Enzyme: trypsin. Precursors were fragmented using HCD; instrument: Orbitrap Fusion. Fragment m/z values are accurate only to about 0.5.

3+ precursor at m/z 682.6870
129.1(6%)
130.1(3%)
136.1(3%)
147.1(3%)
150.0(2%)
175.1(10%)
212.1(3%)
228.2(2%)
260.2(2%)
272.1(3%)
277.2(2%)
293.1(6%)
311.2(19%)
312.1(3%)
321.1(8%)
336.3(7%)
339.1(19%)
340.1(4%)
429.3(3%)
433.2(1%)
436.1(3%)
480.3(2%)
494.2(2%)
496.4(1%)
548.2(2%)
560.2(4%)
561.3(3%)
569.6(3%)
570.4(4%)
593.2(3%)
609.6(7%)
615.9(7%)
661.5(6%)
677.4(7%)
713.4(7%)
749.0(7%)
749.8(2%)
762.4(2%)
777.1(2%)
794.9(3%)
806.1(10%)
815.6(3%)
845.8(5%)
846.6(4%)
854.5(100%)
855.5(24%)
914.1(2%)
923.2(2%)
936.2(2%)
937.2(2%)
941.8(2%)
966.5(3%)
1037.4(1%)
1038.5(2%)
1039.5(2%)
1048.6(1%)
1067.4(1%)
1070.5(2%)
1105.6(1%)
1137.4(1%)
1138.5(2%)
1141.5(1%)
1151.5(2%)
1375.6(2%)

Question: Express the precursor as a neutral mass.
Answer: Computed: 2045.039 Da. Method: (m/z − 1.00728) × 3.

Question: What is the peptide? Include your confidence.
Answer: GGSHPNAGPLATEADRVIQR (99%)

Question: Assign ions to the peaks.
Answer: 175.1 = y1 | 311.2 = b7^2 or a4 | 321.1 = b4-18 | 336.3 = y5^2 | 339.1 = b4 | 429.3 = y7^2 | 436.1 = b5 | 713.4 = y13^2 | 749.0 = y14^2 | 806.1 = y15^2 | 854.5 = y16^2 | 923.2 = y17^2 | 966.5 = y18^2 | 1375.6 = b15

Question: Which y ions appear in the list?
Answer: y1, y5, y7, y13, y14, y15, y16, y17 and y18.

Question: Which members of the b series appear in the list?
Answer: b4, b5 and b15.

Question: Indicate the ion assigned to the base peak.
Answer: The signal at m/z 854.5 is annotated y16^2: the last 16 residues (PNAGPLATEADRVIQR), charge 2+.